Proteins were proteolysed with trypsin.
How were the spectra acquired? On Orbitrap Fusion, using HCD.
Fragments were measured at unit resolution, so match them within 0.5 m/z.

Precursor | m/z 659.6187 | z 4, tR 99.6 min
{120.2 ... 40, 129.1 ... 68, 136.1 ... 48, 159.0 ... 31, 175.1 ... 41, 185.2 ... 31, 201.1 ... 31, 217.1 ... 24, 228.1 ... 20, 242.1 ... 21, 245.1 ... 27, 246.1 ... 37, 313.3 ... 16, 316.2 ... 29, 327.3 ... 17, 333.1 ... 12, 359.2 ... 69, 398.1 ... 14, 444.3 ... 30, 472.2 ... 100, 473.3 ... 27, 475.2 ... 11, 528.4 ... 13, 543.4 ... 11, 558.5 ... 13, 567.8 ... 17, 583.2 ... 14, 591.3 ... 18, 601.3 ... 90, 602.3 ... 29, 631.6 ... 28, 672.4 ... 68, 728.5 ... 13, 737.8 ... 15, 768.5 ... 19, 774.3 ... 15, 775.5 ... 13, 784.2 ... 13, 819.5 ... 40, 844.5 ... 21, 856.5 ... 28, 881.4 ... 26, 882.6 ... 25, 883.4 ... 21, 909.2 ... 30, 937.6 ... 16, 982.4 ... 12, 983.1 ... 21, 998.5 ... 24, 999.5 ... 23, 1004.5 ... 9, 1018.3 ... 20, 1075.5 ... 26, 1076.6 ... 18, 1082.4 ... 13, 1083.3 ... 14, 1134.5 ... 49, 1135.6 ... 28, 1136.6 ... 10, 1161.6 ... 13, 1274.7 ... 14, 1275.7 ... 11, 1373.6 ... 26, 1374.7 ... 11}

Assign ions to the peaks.
mz,ion
472.2,y4+
601.3,y5+
359.2,y3+
672.4,y6+
1134.5,y10+
136.1,immonium Y
175.1,y1+
819.5,y7+ or y14++
120.2,immonium F
246.1,y2+
909.2,b17++
602.3,y5+ iso1
1135.6,y10+ iso1
473.3,y4+ iso1
1373.6,b13+
998.5,b10+ or y18++
228.1,b2+
1018.3,b19++
768.5,b8+
567.8,y10++
737.8,y13++
1274.7,b12+
398.1,b4+
1082.4,b20++
1161.6,b11+
982.4,b18++
1275.7,b12+ iso1
1374.7,b13+ iso1

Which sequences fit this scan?
VKGLELGADDYLVKPFAFAELLAR (almost certain, 99%)

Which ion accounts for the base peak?
The ion observed at m/z 472.2 is y4+. It represents the last 4 residues (LLAR), charge 1+.

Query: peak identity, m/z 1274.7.
The ion b12+ gives the peak at m/z 1274.7; it corresponds to the first 12 residues (VKGLELGADDYL), charge 1+.